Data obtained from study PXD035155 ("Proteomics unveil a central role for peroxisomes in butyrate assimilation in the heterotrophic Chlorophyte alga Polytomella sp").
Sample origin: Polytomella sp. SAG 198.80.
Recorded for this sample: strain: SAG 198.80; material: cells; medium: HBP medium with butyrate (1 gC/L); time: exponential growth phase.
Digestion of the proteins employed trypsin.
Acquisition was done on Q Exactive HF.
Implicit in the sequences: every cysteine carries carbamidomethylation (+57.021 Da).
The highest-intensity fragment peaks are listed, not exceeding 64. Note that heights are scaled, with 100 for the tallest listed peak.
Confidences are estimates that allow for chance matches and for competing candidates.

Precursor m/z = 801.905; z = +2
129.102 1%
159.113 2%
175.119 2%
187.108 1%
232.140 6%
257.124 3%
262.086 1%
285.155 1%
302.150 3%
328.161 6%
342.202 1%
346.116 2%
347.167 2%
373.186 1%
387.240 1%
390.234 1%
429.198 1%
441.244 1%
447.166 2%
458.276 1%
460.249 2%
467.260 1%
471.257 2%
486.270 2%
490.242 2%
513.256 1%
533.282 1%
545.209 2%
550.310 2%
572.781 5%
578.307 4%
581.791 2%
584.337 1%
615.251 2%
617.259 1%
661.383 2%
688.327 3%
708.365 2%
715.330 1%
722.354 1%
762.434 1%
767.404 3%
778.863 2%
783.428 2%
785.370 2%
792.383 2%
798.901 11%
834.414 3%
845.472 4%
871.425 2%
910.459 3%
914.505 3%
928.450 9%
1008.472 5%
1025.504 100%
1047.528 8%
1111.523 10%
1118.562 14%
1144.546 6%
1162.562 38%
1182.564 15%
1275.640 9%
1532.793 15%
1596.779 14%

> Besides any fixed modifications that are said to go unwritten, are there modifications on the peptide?
Modifications to report: none.

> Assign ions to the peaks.
- 175.119: y1
- 708.365: y6
- 871.425: y7
- 928.450: y8
- 1025.504: y9
- 513.256: y9(2+)
- 1162.562: y10
- 1275.640: y11
- 257.124: b3
- 328.161: b4
- 441.244: b5
- 578.307: b6
- 373.186: y3-H2O
- 486.270: y4-H2O
- 1008.472: y9-NH3
- 1144.546: y10-H2O
- 572.781: y10-H2O(2+)
- 550.310: a6

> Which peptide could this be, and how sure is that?
GAQAIHPGYGFLSER 0.99

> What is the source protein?
Biotin carboxylase (PPAR00522_LOCUS12095, A0A7S0YER7, Polytomella parva), residues 114 to 128.

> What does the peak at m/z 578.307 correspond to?
The ion observed at m/z 578.307 is b6. It represents the first 6 residues (GAQAIH), charge 1+.

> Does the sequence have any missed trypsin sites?
The peptide contains none.